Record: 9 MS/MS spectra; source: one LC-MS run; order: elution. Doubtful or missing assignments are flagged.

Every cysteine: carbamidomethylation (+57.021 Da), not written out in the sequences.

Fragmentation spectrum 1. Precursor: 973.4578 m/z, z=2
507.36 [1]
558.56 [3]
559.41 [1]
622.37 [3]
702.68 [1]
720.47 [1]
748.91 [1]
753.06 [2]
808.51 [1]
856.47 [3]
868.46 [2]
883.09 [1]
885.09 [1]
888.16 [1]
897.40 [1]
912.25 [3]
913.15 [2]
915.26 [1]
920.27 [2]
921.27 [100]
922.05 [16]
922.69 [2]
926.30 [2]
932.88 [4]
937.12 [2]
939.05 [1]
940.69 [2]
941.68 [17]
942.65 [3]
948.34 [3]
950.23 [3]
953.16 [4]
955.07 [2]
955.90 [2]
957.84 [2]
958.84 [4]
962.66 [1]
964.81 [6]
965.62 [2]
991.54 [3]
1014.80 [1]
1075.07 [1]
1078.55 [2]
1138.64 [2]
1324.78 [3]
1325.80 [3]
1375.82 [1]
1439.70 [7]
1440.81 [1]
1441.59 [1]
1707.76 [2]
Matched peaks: {"y5": 622.37, "b7": 868.46, "b10": 1138.64, "y12-NH3": 1325.80, "y13": 1439.70, "y13 iso1": 1440.81}
Proposed peptide: YSQKPTYGNVAN[Deamidated]SM[Oxidation]NVR [about even]

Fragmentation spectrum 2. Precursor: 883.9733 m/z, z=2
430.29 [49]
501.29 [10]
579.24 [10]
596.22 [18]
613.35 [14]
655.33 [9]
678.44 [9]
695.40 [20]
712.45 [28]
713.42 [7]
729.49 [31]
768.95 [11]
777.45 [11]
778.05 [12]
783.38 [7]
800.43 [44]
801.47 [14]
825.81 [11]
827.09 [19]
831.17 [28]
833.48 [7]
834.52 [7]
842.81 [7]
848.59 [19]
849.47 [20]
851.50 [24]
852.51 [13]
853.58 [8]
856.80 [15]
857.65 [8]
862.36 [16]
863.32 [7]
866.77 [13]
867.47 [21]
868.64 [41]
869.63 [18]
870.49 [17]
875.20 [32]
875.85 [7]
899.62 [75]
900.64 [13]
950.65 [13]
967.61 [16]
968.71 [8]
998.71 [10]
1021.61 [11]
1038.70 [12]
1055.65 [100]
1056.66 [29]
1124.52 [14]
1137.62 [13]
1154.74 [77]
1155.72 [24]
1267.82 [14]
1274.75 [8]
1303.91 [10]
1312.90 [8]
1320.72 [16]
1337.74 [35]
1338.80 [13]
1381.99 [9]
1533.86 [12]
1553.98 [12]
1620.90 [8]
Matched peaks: {"y4": 430.29, "y5": 501.29, "b6": 613.35, "b7-NH3": 695.40, "b7": 712.45, "b7 iso1": 713.42, "y7": 729.49, "y16 2+": 777.45, "y8-NH3": 783.38, "y8": 800.43, "y8 iso1": 801.47, "y17 2+": 827.09, "b9-NH3": 851.50, "b9-NH3 iso1": 852.51, "b9": 868.64, "b9 iso1": 869.63, "parent-H2O 2+": 875.20, "y9": 899.62, "y9 iso1": 900.64, "b10-NH3": 950.65, "b10": 967.61, "b10 iso1": 968.71, "y10": 998.71, "b11-NH3": 1021.61, "b11": 1038.70, "y11": 1055.65, "y11 iso1": 1056.66, "y12": 1154.74, "y12 iso1": 1155.72, "y13": 1267.82, "b14-NH3": 1320.72, "b14": 1337.74, "b14 iso1": 1338.80, "y14": 1381.99, "b16": 1533.86, "y16": 1553.98, "b17": 1620.90}
Proposed peptide: NVN[Deamidated]GNIVGVVANNAPVSK [highly likely]
Formula: C75H127N23O26 | Matched intensity: 73%

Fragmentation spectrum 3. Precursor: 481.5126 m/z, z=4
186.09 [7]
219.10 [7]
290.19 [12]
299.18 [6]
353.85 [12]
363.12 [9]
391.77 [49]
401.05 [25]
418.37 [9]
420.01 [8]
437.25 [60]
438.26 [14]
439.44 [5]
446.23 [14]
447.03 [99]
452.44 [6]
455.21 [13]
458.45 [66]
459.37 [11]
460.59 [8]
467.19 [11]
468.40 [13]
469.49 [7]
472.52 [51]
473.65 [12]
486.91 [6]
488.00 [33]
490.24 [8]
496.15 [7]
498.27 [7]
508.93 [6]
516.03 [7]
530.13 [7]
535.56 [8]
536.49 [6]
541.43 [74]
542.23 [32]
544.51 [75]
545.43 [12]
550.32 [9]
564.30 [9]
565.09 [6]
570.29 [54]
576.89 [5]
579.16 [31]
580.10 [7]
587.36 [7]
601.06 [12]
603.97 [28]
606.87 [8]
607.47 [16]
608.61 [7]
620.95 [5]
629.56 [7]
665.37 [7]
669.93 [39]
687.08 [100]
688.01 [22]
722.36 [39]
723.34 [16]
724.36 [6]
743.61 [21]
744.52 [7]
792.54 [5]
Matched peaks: {"y2": 290.19, "y7 2+": 418.37, "y3": 437.25, "y3 iso1": 438.26, "y11 3+": 446.23, "b4-NH3": 455.21, "b12 3+": 458.45, "b4": 472.52, "b4 iso1": 473.65, "b8 2+": 488.00, "b9 2+": 544.51, "y4": 550.32, "b5": 587.36, "b10 2+": 601.06, "b11 2+": 629.56, "y5": 665.37, "b12 2+": 687.08, "y6": 722.36, "y6 iso1": 723.34, "b13 2+": 743.61}
Proposed peptide: RLTTDHLHIIGDIFDR picked at isotope +1 [almost certain]
Formula: C85H136N26O25 | Matched intensity: 45%

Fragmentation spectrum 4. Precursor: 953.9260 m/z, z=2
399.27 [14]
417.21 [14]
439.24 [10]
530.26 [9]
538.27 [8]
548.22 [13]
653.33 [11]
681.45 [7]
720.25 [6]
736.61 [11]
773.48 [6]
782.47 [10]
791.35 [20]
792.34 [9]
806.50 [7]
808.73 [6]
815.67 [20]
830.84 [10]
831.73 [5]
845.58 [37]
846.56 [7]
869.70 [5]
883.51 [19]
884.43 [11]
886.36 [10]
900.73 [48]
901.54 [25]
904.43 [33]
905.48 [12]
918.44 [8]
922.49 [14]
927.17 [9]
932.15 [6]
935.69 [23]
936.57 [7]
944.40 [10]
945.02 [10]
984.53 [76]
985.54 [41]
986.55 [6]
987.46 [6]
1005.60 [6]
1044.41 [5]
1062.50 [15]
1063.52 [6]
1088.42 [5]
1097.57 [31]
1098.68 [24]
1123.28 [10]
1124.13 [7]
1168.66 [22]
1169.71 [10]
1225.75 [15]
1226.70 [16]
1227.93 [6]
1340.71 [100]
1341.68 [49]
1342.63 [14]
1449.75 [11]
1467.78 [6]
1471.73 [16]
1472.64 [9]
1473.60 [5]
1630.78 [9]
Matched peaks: {"b4-H2O": 417.21, "y3": 439.24, "y4 or a5": 538.27, "b5-H2O": 548.22, "y5 or a6": 653.33, "b6": 681.45, "b7-H2O": 720.25, "y13 2+": 736.61, "y6": 782.47, "b8-H2O": 791.35, "y15-H2O 2+": 806.50, "y15 2+": 815.67, "y7": 883.51, "y7 iso1": 884.43, "b9-H2O": 904.43, "b9": 922.49, "parent-H2O 2+": 944.40, "y8": 984.53, "y8 iso1": 985.54, "b10-H2O": 1005.60, "y9": 1097.57, "y9 iso1": 1098.68, "y10": 1168.66, "y10 iso1": 1169.71, "y11": 1225.75, "y12": 1340.71, "y12 iso1": 1341.68, "b14-H2O": 1449.75, "b14": 1467.78, "y13": 1471.73, "y13 iso1": 1472.64, "b15": 1630.78}
Proposed peptide: EFGTMN[Deamidated]GAITTEDVYEK picked at isotope +1 [highly likely]
Formula: C82H124N18O32S | Matched intensity: 64%

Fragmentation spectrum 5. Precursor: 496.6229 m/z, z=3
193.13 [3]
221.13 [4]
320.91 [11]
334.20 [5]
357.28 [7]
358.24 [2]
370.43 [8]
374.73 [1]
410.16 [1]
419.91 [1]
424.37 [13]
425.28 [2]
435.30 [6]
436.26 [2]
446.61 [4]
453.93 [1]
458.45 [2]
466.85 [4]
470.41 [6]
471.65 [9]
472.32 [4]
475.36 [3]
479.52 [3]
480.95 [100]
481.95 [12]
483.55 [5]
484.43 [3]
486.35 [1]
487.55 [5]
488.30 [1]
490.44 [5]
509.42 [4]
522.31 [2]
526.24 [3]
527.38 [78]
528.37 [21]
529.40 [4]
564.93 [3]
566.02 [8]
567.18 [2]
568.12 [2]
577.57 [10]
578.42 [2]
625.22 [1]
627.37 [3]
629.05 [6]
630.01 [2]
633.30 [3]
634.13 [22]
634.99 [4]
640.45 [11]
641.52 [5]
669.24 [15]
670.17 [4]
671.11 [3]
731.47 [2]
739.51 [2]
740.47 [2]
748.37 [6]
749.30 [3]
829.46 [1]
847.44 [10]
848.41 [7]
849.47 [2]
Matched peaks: {"a2": 193.13, "b2": 221.13, "y6 2+": 320.91, "b3": 334.20, "y3": 357.28, "y3 iso1": 358.24, "y7 2+": 370.43, "b8 2+": 424.37, "y4": 470.41, "b9 2+": 480.95, "y9 2+": 483.55, "y5": 527.38, "y5 iso1": 528.37, "b11 2+": 566.02, "y11 2+": 577.57, "y12 2+": 634.13, "y6": 640.45, "y6 iso1": 641.52, "y7": 739.51, "b7": 748.37, "b7 iso1": 749.30, "b8": 847.44, "b8 iso1": 848.41}
Proposed peptide: GYLTSPEVLGIPLK picked at isotope +1 [almost certain]
Formula: C70H115N15O20 | Matched intensity: 71%

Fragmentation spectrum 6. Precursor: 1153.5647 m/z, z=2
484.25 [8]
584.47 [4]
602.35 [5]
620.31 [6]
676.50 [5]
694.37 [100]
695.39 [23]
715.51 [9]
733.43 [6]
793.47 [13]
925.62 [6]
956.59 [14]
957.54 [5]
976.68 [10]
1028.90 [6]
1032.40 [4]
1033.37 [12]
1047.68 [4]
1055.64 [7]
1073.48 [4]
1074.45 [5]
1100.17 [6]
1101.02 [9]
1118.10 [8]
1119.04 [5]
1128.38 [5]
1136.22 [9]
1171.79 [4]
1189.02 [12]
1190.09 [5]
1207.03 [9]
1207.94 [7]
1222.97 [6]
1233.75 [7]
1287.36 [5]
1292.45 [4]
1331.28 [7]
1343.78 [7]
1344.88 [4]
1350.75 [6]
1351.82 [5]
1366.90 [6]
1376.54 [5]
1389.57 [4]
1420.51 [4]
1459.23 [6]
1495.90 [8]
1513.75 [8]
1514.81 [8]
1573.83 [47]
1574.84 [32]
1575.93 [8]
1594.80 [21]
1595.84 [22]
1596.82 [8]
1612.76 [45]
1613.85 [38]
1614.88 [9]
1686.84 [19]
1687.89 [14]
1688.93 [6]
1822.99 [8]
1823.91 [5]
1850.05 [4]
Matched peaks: {"y4": 484.25, "b5-H2O": 602.35, "b5": 620.31, "y6": 694.37, "y6 iso1": 695.39, "b6-H2O": 715.51, "b6": 733.43, "y7": 793.47, "y15 2+": 925.62, "y8": 956.59, "y8 iso1": 957.54, "y9": 1055.64, "b9-H2O": 1073.48, "b9-NH3": 1074.45, "y11": 1343.78, "y11 iso1": 1344.88, "b11": 1350.75, "b11 iso1": 1351.82, "b12": 1513.75, "b12 iso1": 1514.81, "y13": 1573.83, "y13 iso1": 1574.84, "b13-H2O": 1594.80, "b13-NH3": 1595.84, "b13-NH3 iso1": 1596.82, "b13": 1612.76, "b13 iso1": 1613.85, "y14": 1686.84, "y14 iso1": 1687.89, "b15": 1822.99, "b15 iso1": 1823.91}
Proposed peptide: EILTYIN[Deamidated]DQCVYVPISYSK [highly likely]; or EILTYINDQ[Deamidated]CVYVPISYSK [less likely]
Formula: C105H160N22O34S | Matched intensity: 70%

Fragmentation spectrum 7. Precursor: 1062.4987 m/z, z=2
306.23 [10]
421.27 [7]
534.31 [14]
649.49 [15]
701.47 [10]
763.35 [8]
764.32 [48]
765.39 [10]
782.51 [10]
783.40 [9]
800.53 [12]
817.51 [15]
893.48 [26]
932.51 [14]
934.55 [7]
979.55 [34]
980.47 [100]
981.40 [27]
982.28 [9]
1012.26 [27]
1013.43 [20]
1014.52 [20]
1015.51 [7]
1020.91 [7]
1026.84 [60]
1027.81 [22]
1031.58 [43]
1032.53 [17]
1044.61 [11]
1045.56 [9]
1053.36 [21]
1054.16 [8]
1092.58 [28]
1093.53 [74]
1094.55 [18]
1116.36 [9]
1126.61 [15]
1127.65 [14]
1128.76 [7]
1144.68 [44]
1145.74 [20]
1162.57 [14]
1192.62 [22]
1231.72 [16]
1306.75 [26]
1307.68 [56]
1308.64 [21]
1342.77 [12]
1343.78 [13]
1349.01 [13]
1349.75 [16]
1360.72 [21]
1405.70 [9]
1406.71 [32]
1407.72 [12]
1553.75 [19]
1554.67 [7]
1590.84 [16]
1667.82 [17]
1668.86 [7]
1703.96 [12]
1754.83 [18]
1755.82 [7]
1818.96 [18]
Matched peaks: {"y2": 306.23, "y3": 421.27, "y4": 534.31, "y5": 649.49, "b7-NH3": 701.47, "y6": 764.32, "y6 iso1": 765.39, "b8-NH3": 800.53, "b8": 817.51, "y7": 893.48, "b9": 932.51, "y16 2+": 934.55, "y8": 980.47, "y8 iso1": 981.40, "b10-NH3": 1014.52, "b10-NH3 iso1": 1015.51, "y18 2+": 1026.84, "b10": 1031.58, "b10 iso1": 1032.53, "parent-H2O 2+": 1053.36, "y9": 1093.53, "y9 iso1": 1094.55, "b11-H2O": 1126.61, "b11": 1144.68, "b11 iso1": 1145.74, "y10": 1192.62, "b12": 1231.72, "y11": 1307.68, "y11 iso1": 1308.64, "b13-H2O": 1342.77, "b13-NH3": 1343.78, "b13": 1360.72, "y12": 1406.71, "y12 iso1": 1407.72, "y13": 1553.75, "y13 iso1": 1554.67, "b15": 1590.84, "y14": 1667.82, "y14 iso1": 1668.86, "b16": 1703.96, "y15": 1754.83, "y15 iso1": 1755.82, "b17": 1818.96}
Proposed peptide: AGQLSNFVDVLSEN[Deamidated]DIDMR [almost certain]
Formula: C89H142N24O34S | Matched intensity: 76%

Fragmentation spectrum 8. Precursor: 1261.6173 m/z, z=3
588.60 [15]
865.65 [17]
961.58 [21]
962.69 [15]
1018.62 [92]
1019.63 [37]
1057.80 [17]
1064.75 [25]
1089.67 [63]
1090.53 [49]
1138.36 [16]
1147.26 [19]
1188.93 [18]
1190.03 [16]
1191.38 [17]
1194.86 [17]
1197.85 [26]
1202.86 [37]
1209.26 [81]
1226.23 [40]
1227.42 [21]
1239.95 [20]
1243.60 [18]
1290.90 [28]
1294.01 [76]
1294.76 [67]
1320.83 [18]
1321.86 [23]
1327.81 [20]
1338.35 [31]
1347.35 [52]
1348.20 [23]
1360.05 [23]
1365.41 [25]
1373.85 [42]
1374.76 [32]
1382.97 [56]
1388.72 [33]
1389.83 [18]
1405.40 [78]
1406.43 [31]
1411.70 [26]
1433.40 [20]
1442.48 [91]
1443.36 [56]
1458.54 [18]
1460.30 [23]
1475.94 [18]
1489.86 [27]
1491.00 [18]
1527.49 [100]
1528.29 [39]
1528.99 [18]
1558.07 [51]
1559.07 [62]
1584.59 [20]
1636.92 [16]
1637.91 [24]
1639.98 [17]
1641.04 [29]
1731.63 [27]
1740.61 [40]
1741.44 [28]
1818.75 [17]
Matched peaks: {"y6": 588.60, "y9": 961.58, "y9 iso1": 962.69, "y10": 1018.62, "y10 iso1": 1019.63, "b21-H2O 2+": 1064.75, "y11": 1089.67, "y11 iso1": 1090.53, "b22 2+ or y34 3+": 1147.26, "b23 2+": 1197.85, "y12": 1202.86, "b24 2+": 1226.23, "b25 2+": 1290.90, "b26-H2O 2+": 1338.35, "b26 2+": 1347.35, "b27-H2O 2+": 1373.85, "b27 2+": 1382.97, "y14": 1388.72, "y14 iso1": 1389.83, "y28-H2O 2+": 1433.40, "y28 2+": 1442.48, "b29 2+": 1475.94, "y15": 1489.86, "y15 iso1": 1491.00, "y30 2+": 1527.49, "y16": 1636.92, "y32 2+": 1641.04, "b34-H2O 2+": 1731.63, "b34 2+": 1740.61, "b36 2+": 1818.75}
Proposed peptide: LTEGTNIGIGAQNMHYETSGAFTGEIAGEMLTAIGVK picked at isotope +1 [about even]; or LTEGTNIGIGAQN[Deamidated]MHYETSGAFTGEIAGEMLTAIGVK [less likely]; or LTEGTN[Deamidated]IGIGAQNMHYETSGAFTGEIAGEMLTAIGVK [less likely]; or LTEGTNIGIGAQ[Deamidated]NMHYETSGAFTGEIAGEMLTAIGVK [less likely]

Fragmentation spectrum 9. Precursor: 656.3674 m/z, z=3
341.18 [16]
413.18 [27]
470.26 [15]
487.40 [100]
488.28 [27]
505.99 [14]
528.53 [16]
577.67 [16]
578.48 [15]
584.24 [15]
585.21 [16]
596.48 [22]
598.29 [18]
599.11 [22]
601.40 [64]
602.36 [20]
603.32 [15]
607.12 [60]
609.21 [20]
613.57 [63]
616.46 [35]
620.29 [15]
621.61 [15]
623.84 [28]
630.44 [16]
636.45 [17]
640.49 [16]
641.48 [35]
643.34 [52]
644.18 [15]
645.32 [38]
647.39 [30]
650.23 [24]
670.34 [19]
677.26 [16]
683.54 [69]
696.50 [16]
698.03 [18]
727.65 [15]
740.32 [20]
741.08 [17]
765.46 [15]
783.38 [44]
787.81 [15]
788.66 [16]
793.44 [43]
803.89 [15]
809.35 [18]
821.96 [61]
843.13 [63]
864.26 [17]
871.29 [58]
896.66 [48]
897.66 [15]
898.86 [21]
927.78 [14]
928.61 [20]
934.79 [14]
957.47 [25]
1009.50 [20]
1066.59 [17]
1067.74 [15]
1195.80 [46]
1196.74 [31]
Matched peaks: {"b4": 413.18, "y4-NH3 or y9-H2O 2+": 470.26, "y4": 487.40, "y4 iso1": 488.28, "b12 2+": 598.29, "y5": 601.40, "y5 iso1": 602.36, "b6": 613.57, "parent-H2O 3+": 650.23, "b7": 670.34, "b14 2+": 683.54, "b8-H2O": 765.46, "b8": 783.38, "b9": 896.66, "b9 iso1": 897.66, "y17 2+": 898.86, "y9": 957.47, "b11": 1066.59, "b11 iso1": 1067.74, "b12": 1195.80, "b12 iso1": 1196.74}
Proposed peptide: LGLESIGLLLGELGNPQDK picked at isotope +1 [almost certain]
Formula: C87H148N22O29 | Matched intensity: 41%

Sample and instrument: Sample from Eubacterium limosum. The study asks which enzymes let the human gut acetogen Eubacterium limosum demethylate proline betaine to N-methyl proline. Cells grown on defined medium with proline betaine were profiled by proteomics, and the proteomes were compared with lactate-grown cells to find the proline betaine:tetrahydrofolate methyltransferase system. Conditions of this sample: strain: ATCC 8486; material: cells; medium: defined medium with 50 mM proline betaine; treatment: growth substrate proline betaine. Cleaved with trypsin. Run on Orbitrap Fusion. Low-resolution MS/MS; allow 0.5 m/z on fragment masses.